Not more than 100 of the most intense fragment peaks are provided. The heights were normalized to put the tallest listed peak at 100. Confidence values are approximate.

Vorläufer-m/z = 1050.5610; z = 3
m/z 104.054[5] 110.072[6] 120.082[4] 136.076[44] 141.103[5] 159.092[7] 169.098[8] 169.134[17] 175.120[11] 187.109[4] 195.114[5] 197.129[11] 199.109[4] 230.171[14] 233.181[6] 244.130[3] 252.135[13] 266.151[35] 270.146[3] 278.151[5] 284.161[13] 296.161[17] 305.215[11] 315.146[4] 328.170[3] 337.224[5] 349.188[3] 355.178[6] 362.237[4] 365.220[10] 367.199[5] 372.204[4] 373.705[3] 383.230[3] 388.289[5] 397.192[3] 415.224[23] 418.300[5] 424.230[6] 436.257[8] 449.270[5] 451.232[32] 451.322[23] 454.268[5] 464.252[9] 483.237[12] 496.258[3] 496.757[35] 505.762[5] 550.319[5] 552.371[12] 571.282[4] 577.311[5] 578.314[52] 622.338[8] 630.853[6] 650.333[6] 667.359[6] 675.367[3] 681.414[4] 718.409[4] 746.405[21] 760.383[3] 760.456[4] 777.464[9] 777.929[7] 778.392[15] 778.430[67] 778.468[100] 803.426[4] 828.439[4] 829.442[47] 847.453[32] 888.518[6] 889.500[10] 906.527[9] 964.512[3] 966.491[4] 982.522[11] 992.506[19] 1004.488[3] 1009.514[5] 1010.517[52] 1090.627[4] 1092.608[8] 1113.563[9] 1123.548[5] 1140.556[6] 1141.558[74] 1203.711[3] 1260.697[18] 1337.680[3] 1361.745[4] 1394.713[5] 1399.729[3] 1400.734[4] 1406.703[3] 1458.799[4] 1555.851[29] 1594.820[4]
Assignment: [TMTpro]-GSEPATYMPVSVAPPTPAWQPETK[TMTpro]
How sure: secure
Lower-ranked matches: n/a
Modified residues: a TMTpro tag on the N-terminus and a TMTpro tag on K24; Molecular formula: C131[13C]14H223N29[15N]4O42S; Matched intensity: 77%; Protein match: La-related protein 1 (Larp1, Q6ZQ58); Organism: Mus musculus; Neutral mass: 3148.661 Da; Order taken from the database: P9-V10, S11-A13, P17-A18
Assignments: imm(M) = 104.054; imm(Y) = 136.076; internal PA-CO = 141.103; imm(W) = 159.092; internal PA = 169.098; internal PV-CO = 169.134; internal VS = 187.109; internal PP = 195.114; internal PV = 197.129; internal PT = 199.109; internal PAT-H2O = 252.135; internal APP = 266.151; internal PAT = 270.146; internal PPT-H2O = 278.151; internal PVS = 284.161; internal PPT = 296.161; tag ion = 305.215; internal WQ = 315.146; internal MPV = 328.170; internal PAW = 355.178; b_1 = 362.237; internal VAPP = 365.220; internal APPT = 367.199; internal PVSV = 383.230; b_2 = 449.270; y_1 = 451.322; internal PVSVA = 454.268; internal PPTPA = 464.252; internal PAWQ = 483.237; a_3 = 550.319; y_2 = 552.371; b_3 = 578.314; y_8-NH3²⁺ = 622.338; y_8²⁺ = 630.853; internal PPTPAW = 650.333; b_4 = 675.367; y_3 = 681.414; a_5 = 718.409; b_5 = 746.405; y_4-H2O = 760.456; y_11²⁺ = 778.430; y_4 = 778.468; b_6-H2O = 829.442; b_6 = 847.453; y_5-H2O = 888.518; y_5-NH3 = 889.500; y_5 = 906.527; a_7 = 982.522; b_7-H2O = 992.506; b_7 = 1010.517; y_6 = 1092.608; a_8 = 1113.563; b_8-H2O = 1123.548; b_8 = 1141.558; y_8 = 1260.697; b_10 = 1337.680; y_9 = 1361.745; y_23²⁺ = 1394.713; b_11-H2O = 1406.703; y_10 = 1458.799; y_11 = 1555.851; b_13 = 1594.820

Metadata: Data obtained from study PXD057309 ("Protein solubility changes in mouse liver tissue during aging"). Organism of origin: Mus musculus. The digesting enzyme was trypsin. Instrument used: Orbitrap Exploris 480. Fragmentation used: HCD.